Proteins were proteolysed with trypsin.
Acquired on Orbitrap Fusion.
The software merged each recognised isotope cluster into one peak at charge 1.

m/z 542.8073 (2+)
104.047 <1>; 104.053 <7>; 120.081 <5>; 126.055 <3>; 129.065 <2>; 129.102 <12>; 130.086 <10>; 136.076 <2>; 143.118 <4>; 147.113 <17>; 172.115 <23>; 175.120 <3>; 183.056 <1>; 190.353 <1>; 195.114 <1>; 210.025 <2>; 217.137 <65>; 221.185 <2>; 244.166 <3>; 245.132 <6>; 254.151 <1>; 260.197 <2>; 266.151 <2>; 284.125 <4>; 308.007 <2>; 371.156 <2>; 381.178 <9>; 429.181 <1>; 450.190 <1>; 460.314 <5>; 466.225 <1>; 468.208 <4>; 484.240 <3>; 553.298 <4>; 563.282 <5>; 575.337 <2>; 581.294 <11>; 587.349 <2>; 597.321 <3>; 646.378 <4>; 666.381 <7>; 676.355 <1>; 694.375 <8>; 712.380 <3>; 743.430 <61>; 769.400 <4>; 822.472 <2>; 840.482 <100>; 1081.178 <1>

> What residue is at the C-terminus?
K = lysine.

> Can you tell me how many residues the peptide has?
A total of 10 residues.

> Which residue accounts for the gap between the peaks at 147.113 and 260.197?
Here the gap is 113.084, a match for leucine or isoleucine (L/I) with its residue mass of 113.084.

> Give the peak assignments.
840.482 (y8), 217.137 (a2), 743.430 (y7), 147.113 (y1), 129.102 (y1-H2O), 581.294 (PPADSL internal), 130.086 (y1-NH3), 381.178 (PPAD internal), 104.053 (immonium M), 245.132 (b2), 460.314 (y4), 646.378 (y6), 284.125 (PAD internal), 468.208 (PPADS internal), 484.240 (PADSL internal), 597.321 (PADSLL internal), 371.156 (PADS internal), 260.197 (y2), 822.472 (y8-H2O), 266.151 (PPA internal), 575.337 (y5), 195.114 (PP internal)

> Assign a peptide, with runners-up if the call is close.
MIPPADSLLK
Estimated probability: 99%

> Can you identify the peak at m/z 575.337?
m/z 575.337 = y5; the last 5 residues (DSLLK), charge 1+.